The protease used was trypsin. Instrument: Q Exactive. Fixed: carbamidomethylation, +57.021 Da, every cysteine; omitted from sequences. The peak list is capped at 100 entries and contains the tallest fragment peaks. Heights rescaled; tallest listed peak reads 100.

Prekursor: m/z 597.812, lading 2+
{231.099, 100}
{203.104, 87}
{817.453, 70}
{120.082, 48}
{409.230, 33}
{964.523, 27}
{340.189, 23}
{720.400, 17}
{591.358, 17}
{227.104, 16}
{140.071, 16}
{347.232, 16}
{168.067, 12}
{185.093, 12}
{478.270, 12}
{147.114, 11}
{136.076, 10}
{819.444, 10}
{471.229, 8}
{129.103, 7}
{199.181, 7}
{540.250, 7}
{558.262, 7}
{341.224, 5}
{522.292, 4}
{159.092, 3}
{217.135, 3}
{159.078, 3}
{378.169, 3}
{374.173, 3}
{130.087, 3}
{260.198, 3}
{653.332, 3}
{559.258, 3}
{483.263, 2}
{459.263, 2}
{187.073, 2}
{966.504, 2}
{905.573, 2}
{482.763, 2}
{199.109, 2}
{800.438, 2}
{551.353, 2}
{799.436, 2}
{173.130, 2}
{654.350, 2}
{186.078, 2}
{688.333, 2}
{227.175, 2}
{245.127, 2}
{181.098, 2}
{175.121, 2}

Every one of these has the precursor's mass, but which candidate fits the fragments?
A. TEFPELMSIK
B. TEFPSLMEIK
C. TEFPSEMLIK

TEFPELMSIK, option A. Matched ions (b and y): 12 for A, 9 for B and 9 for C.

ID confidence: 99%
Peak labels: imm. F 120.082 | y1-H2O 129.103 | y1-NH3 130.087 | y1 147.114 | int PE-CO 199.109 | a2 203.104 | int PE 227.104 | b2 231.099 | y2 260.198 | int PEL 340.189 | y3 347.232 | int EFP 374.173 | b3 378.169 | y7^2 409.230 | int PELM 471.229 | y4 478.270 | y8^2 482.763 | y8^2+i 483.263 | int PELMS 558.262 | y5 591.358 | y6 720.400 | y7-H2O 799.436 | y7-H2O+i 800.438 | y7 817.453 | y8 964.523